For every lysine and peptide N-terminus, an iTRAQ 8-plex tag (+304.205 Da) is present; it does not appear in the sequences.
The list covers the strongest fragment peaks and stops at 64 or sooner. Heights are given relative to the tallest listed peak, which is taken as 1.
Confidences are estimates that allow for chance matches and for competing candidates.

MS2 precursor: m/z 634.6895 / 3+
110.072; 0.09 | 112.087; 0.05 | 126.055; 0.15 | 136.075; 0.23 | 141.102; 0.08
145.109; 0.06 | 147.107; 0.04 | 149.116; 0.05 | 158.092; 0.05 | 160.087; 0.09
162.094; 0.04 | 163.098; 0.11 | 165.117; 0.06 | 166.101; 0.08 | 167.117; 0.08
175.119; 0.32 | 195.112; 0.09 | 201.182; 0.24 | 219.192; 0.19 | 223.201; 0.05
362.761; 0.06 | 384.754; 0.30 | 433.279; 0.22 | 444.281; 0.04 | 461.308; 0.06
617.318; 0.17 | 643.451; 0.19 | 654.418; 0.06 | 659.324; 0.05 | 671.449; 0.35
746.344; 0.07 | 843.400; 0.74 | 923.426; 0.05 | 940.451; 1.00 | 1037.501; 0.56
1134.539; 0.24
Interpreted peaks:
175.119 y1 +R
746.344 y6
843.400 y7 +P
940.451 y8 +P
1037.501 y9 +P
461.308 b1 +R
671.449 b3 +PL
384.754 b4++ +P
433.279 b5++ +P
158.092 y1-NH3
923.426 y8-NH3
654.418 b3-NH3
643.451 a3
167.117 internal-PP-CO
195.112 internal-PP
112.087 Imm-R-NH3
136.075 Imm-Y
Leading candidate: RPLPPPPPSSYYAR, probability 99%
Modifications: only the fixed ones
Mass error: +0.0 ppm
Share of listed intensity explained: 70%
Protein: RNA binding motif protein 4.3 (A0A3Q1EDI1)
Position in protein: 276-289
Organism: Acanthochromis polyacanthus
Stretches of unproven order: P2-L3, S9-A13

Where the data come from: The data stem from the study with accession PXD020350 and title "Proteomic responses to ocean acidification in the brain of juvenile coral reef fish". Sample origin: Acanthochromis polyacanthus. Experimental condition: material: whole brain; time: juvenile, 5 weeks old; extract: protein, tryptic peptides, SCX fractionated; mixed channels: control and elevated CO2 (short-term, long-term, inter-generational) for sensitive and tolerant parental phenotypes. The peptides come from proteins digested with trypsin. The instrument in this experiment was Q Exactive HF.